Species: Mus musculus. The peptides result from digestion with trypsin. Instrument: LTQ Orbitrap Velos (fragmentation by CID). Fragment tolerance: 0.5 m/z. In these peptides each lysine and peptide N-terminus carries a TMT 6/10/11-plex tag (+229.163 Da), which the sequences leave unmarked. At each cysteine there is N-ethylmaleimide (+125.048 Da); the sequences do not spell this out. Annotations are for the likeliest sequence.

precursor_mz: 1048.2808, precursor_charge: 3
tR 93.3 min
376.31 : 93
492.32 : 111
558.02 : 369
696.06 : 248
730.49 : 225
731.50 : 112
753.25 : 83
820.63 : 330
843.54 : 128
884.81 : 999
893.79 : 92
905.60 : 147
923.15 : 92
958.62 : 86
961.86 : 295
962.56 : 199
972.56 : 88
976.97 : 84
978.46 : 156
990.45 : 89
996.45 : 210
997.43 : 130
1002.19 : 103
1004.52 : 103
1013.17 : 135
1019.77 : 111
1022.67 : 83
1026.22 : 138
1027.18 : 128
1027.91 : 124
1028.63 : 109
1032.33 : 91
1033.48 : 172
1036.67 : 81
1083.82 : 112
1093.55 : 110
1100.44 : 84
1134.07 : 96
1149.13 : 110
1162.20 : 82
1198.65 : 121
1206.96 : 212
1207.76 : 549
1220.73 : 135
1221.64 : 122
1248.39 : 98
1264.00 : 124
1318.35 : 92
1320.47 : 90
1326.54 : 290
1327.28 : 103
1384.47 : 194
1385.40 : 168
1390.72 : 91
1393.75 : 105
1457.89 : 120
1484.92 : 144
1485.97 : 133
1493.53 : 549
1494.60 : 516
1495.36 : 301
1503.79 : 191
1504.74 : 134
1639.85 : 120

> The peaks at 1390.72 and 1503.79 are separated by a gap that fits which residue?
With a residue mass of 113.08, leucine or isoleucine (L/I) matches the gap of 113.07.

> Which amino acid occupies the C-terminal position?
K, that is, lysine.

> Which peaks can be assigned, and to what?
m/z 376.31: y1 +K
m/z 730.49: y4 +ILQ
m/z 958.62: y6 +LD
m/z 558.02: y7++ +R
m/z 1639.85: y12
m/z 820.63: y12++
m/z 905.60: y14++ +GI
m/z 962.56: y15++ +I
m/z 1326.54: y19++
m/z 492.32: b2 +FD
m/z 978.46: b4 +KE
m/z 1220.73: b6 +IE
m/z 1390.72: b8 +IG
m/z 696.06: b8++
m/z 1503.79: b9 +I
m/z 893.79: b12++ +PNA
m/z 1093.55: b15++ +QDR
m/z 1264.00: b18++ +LDI
m/z 1320.47: b19++ +L
m/z 1384.47: b20++ +Q
m/z 884.81: y19+++ or b12-H2O++
m/z 923.15: y20+++ or b20+++
m/z 731.50: y4 isotope
m/z 1221.64: b6 isotope
m/z 1504.74: b9 isotope

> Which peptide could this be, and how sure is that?
  FDKEIEIGIPNAQDRLDILQK 99%

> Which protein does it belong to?
ATPase family gene 2 protein homolog A (Afg2a, Q3UMC0), residues 515 to 535.

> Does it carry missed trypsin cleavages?
The missed-cleavage count is 2, with no cut after K3 and R15.

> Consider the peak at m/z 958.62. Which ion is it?
m/z 958.62 is identified as y6, representing the last 6 residues (LDILQK), charge 1+.